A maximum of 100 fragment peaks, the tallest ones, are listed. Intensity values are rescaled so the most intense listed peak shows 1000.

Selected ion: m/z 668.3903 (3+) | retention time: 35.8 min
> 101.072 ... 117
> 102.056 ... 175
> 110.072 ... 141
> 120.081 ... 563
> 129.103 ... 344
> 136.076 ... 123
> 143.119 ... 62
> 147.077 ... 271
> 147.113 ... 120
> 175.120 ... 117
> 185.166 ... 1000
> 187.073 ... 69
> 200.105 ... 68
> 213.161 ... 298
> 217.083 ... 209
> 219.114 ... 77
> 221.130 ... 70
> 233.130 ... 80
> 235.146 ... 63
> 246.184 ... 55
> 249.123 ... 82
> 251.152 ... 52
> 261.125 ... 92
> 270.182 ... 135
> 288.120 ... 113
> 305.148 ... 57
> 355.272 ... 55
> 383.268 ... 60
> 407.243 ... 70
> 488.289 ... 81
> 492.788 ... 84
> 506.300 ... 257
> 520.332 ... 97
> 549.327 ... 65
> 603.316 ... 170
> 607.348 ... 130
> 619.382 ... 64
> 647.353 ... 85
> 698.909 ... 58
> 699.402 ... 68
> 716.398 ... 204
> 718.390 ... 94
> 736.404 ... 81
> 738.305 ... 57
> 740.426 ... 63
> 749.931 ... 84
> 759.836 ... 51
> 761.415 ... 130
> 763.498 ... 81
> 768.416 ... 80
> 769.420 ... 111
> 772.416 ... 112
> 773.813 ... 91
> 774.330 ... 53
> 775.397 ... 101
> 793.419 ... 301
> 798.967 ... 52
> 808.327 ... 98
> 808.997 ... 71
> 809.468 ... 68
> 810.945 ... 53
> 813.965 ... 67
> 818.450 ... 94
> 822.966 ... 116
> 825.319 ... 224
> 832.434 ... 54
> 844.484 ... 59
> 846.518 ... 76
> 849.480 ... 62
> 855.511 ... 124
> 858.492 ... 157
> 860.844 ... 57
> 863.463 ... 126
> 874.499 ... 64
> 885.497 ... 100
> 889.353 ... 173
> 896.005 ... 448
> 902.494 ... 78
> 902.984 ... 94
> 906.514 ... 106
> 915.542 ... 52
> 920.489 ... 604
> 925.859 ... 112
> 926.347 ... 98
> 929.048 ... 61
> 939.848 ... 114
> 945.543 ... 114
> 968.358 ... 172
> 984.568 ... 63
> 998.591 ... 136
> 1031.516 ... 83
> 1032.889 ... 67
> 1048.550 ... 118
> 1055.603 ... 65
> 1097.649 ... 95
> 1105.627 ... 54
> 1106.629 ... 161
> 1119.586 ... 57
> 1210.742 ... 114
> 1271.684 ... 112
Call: LVGLVHLHDLLGKGGVTFAG - firm
Modified residues: none
Monoisotopic mass: 2002.1364 Da
Explained intensity: 38%
Backbone bonds with an ion: 12 of 19
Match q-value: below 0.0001
Protein's organism: Nitratidesulfovibrio vulgaris
Observed mass: 2002.149 Da
Interpreted peaks:
| m/z | ion |
|---|---|
| 147.077 | y2 |
| 736.404 | y8 |
| 793.419 | y9 |
| 906.514 | y10 |
| 1271.684 | y13 |
| 761.415 | y15 2+ |
| 810.945 | y16 2+ |
| 896.005 | y18 2+ |
| 945.543 | y19 2+ |
| 213.161 | b2 |
| 270.182 | b3 |
| 383.268 | b4 |
| 984.568 | b9 |
| 492.788 | b9 2+ |
| 1097.649 | b10 |
| 549.327 | b10 2+ |
| 1210.742 | b11 |
| 855.511 | b17 2+ |
| 929.048 | b18 2+ |
| 718.390 | y8-H2O |
| 858.492 | y17-H2O 2+ |
| 846.518 | b17-H2O 2+ |
| 185.166 | a2 |
| 355.272 | a4 |
| 407.243 | GLVH internal |
| 110.072 | imm. H |
| 120.081 | imm. F |

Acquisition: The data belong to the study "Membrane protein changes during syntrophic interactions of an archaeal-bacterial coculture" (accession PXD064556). The study's record names Nitratidesulfovibrio vulgaris str. Hildenborough and Methanococcus maripaludis S2. Sample details: material: whole cells; medium: CCMA medium, anaerobic, 37 °C; time: stationary phase. Digestion of the proteins employed trypsin. How were the spectra acquired? On Orbitrap Exploris 480, using HCD.